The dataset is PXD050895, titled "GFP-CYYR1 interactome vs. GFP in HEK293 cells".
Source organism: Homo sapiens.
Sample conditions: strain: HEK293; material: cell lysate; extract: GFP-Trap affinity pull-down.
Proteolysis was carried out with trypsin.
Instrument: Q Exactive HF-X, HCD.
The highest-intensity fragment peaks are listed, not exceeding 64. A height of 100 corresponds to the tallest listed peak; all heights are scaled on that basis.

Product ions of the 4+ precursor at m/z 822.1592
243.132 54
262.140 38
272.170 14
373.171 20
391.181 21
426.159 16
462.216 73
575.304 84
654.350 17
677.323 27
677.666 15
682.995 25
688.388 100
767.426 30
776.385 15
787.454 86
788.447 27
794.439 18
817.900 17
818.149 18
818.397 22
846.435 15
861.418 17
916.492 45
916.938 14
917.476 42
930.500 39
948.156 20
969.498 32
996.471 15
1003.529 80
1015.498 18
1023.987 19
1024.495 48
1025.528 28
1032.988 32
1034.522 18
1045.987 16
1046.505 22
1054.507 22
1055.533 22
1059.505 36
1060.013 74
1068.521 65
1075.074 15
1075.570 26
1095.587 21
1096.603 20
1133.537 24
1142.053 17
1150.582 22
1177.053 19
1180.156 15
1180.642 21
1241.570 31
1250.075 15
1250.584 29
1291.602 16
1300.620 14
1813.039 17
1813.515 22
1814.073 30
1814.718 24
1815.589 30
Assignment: QAEDIRDIYDFRDVLGTGAFSEVILAEDK (0.90)
PTMs: none
Monoisotopic mass: 3284.6201 Da
Intensity explained: 58%
Cleavages seen: 11 of 28
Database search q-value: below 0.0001
Source protein: Calcium/calmodulin-dependent protein kinase type 1 (CAMK1, Q14012)
Taxon: Homo sapiens
Observed mass: 3284.608 Da
Stretches of unproven order: Q1-D4, I5-G18, D28-K29
Peak labels:
ion	m/z
y2	262.14
y3-H2O	373.17
y3	391.18
b4-H2O	426.16
y4	462.22
y5	575.30
y6	688.39
y7	787.45
parent-NH3++++	817.90
parent-NH3++++ isotope	818.15
parent-NH3++++ 2nd isotope	818.40
y8	916.49
b15-NH3++	916.94
y25+++	948.16
y9	1003.53
b18-H2O++	1023.99
b18-NH3++	1024.50
y19-NH3++	1025.53
b18++	1032.99
b19-H2O++	1059.51
b19-NH3++	1060.01
b19++	1068.52
b20-NH3++	1133.54
b20++	1142.05
y10	1150.58
b21-NH3++	1177.05
b22-NH3++	1241.57
b22++	1250.08
b22++ isotope	1250.58